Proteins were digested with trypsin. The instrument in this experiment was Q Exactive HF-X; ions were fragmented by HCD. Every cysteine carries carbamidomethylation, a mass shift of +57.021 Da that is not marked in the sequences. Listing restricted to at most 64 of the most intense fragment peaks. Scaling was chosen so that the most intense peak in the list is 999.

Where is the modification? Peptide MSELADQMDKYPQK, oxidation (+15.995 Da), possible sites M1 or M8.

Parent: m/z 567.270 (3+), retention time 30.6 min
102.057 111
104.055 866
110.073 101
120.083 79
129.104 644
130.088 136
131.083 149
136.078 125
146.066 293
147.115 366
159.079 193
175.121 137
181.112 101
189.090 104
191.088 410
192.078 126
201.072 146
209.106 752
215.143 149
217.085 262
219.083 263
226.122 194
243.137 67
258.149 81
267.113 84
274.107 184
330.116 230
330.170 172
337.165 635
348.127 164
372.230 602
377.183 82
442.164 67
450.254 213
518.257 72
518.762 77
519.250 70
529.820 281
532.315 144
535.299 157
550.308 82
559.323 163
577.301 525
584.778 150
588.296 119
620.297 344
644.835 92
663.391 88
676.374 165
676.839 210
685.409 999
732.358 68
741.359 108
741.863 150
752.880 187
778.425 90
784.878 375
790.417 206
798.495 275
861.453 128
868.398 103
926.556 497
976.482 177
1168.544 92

M8 fits b2 at 219.083, y10^2+ at 620.297 and y13^2+ at 784.878; the alternative, M1, fails to. Modified at M8: MSELADQM[+15.9949]DKYPQK.

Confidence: 99%
Assigned peaks: immonium M 104.06, y1-H2O 129.10, y3 372.23, a2 191.09, y13^2+ 784.88, y1 147.12, y10^2+ 620.30, b2 219.08, b3-H2O 330.12, y11^2+ 676.84, y13-CH4SO^2+ 752.88, internal SEL 330.17, b3 348.13, y4 535.30, y9^2+ 584.78, y12^2+ isotope 741.86, b2-H2O 201.07, y1-NH3 130.09, y7-CH4SO 861.45, immonium Y 136.08, y10-CH4SO^2+ 588.30, immonium E 102.06, y12^2+ 741.36, y9 1168.54, y11-CH4SO^2+ 644.84, y6 778.43, y5 663.39, y2-NH3 258.15, y8-H2O^2+ isotope 518.76, y8-H2O^2+ 518.26, y12-H2O^2+ 732.36